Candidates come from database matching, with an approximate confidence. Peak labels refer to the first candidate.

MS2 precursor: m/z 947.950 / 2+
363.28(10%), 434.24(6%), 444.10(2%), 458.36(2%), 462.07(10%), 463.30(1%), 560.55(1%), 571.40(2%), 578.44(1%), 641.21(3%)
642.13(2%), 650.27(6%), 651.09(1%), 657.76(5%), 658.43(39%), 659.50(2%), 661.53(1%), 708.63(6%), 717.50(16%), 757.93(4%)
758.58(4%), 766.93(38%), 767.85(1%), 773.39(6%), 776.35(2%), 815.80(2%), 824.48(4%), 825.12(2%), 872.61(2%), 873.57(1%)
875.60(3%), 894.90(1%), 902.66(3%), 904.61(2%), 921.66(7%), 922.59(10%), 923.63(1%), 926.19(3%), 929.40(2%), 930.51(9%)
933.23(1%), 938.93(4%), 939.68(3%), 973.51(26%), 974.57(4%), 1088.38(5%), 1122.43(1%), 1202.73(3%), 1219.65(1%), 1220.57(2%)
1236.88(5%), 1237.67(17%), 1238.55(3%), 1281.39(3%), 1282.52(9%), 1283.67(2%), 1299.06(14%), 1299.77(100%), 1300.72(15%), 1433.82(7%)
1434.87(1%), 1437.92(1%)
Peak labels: 458.36 y3, 571.40 y4, 658.43 y5, 773.39 y6, 872.61 y7, 973.51 y8, 1202.73 y10, 1299.77 y11, 1433.82 y12, 717.50 y12 2+, 766.93 y13 2+, 824.48 y14 2+, 363.28 b3, 922.59 b8, 1237.67 b11, 1282.52 y11-NH3, 444.10 b4-H2O, 434.24 a4, 462.07 b4 or b8 2+, 938.93 parent-H2O 2+, 659.50 y5 iso1, 873.57 y7 iso1, 923.63 b8 iso1, 974.57 y8 iso1, 1238.55 b11 iso1, 1283.67 y11-NH3 iso1, 1300.72 y11 iso1, 1434.87 y12 iso1
Rank 1: SC[+57.0215]DVK[+6.0201]PNDTVDSLYNR[+6.0201]
Probability: 0.99
Alternative assignments: none found
Calculated monoisotopic mass: 1893.8929 Da
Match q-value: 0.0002
Observed mass: 1893.885 Da
Residues whose order the peaks leave open: S1-C2, N7-D8, Y14-R16

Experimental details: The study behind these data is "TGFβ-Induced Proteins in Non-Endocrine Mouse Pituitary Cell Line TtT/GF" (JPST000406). Sample organism: Mus musculus. Cleavage enzyme: trypsin. MS used: LTQ Orbitrap. Fragment masses are of low resolution, good to about 0.5 m/z.